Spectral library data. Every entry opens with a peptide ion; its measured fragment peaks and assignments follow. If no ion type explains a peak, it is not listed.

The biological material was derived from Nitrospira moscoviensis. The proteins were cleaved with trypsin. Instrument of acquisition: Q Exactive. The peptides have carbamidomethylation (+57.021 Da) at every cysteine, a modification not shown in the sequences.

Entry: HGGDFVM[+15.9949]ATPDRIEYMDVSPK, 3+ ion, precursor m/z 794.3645
167.092: 10 [a2],
185.090: 6 [internal SP],
195.087: 52 [b2],
199.106: 10 [internal TP],
226.154: 23 [y2-H2O],
234.097: 9 [b3-H2O],
244.164: 100 [y2],
252.108: 5 [b3],
331.196: 35 [y3],
367.133: 23 [b4],
380.658: 4 [b7++],
412.253: 7 [y4-H2O],
430.262: 21 [y4],
486.209: 6 [a5],
514.203: 10 [b5],
585.276: 10 [a6],
613.271: 22 [b6],
619.315: 8 [y10++],
767.359: 7 [y13-NH3++],
773.032: 19 [p-CH4SO+++],
839.393: 4 [y7],
853.394: 5 [b15++],
918.915: 6 [b16++],
976.406: 20 [b17++],
1069.474: 4 [b19++],
1090.522: 6 [y20-CH4SO++],
1122.502: 7 [y20++]
Conf.: high

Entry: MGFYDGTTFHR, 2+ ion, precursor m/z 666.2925
104.053: 21 [Imm-M],
110.071: 12 [Imm-H],
112.087: 3 [Imm-R-NH3],
120.080: 100 [Imm-F],
136.075: 36 [Imm-Y],
158.092: 3 [y1-NH3],
175.118: 37 [y1],
189.068: 29 [b2],
251.100: 3 [internal YD-CO],
279.097: 4 [internal YD],
308.141: 4 [a3],
312.177: 8 [y2],
336.137: 18 [b3],
459.242: 5 [y3],
498.730: 5 [y8++],
560.295: 7 [y4],
661.336: 4 [y5],
718.358: 43 [y6],
815.369: 5 [y7-H2O],
833.388: 31 [y7],
978.434: 4 [y8-H2O],
996.452: 21 [y8],
1200.526: 6 [y10]
Conf.: high

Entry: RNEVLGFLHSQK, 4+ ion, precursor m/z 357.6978
102.055: 14 [Imm-E],
110.071: 58 [Imm-H],
120.081: 76 [Imm-F],
129.102: 44 [y1-H2O],
130.086: 18 [y1-NH3],
147.112: 38 [y1],
250.134: 9 [b4++],
254.121: 10 [b2-NH3],
257.161: 9 [y2-H2O],
271.150: 23 [b2],
362.201: 22 [y3],
372.197: 46 [a3],
400.192: 100 [b3],
481.250: 16 [b4-H2O],
499.258: 27 [b4],
612.336: 15 [b5]
Conf.: high

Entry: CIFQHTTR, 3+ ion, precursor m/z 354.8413
84.045: 12 [Imm-Q-NH3],
86.097: 100 [Imm-L/I],
101.071: 8 [Imm-Q],
110.071: 56 [Imm-H],
112.087: 5 [Imm-R-NH3],
120.080: 84 [Imm-F],
133.042: 27 [a1],
158.092: 6 [y1-NH3],
175.118: 34 [y1],
246.126: 44 [a2],
248.632: 12 [y4-H2O++],
257.639: 21 [y4++],
276.134: 5 [internal FQ],
276.165: 10 [y2],
312.663: 16 [y5-H2O++],
313.157: 18 [y5-NH3++],
377.213: 26 [y3],
395.202: 12 [y6++],
496.262: 10 [y4-H2O],
514.271: 37 [y4],
642.327: 9 [y5]
Conf.: high

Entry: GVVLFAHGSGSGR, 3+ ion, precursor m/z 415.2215
86.097: 32 [Imm-L/I],
110.071: 45 [Imm-H],
112.087: 5 [Imm-R-NH3],
120.080: 37 [Imm-F],
129.102: 100 [a2],
157.096: 24 [b2],
175.118: 13 [y1],
181.108: 5 [internal AH-CO],
185.164: 16 [internal VL-CO],
195.087: 5 [internal HG],
209.102: 6 [internal AH],
213.158: 11 [internal VL],
233.164: 9 [internal LF-CO],
256.164: 6 [b3],
261.158: 3 [internal LF],
320.150: 4 [y7-H2O++],
329.155: 45 [y7++],
356.167: 4 [internal FAH],
360.227: 4 [internal VLF],
364.672: 12 [y8++],
376.192: 4 [y4],
438.207: 14 [y9++],
463.223: 6 [y5],
494.748: 7 [y10++],
520.245: 45 [y6],
657.302: 17 [y7],
728.344: 13 [y8],
875.398: 7 [y9]
Conf.: high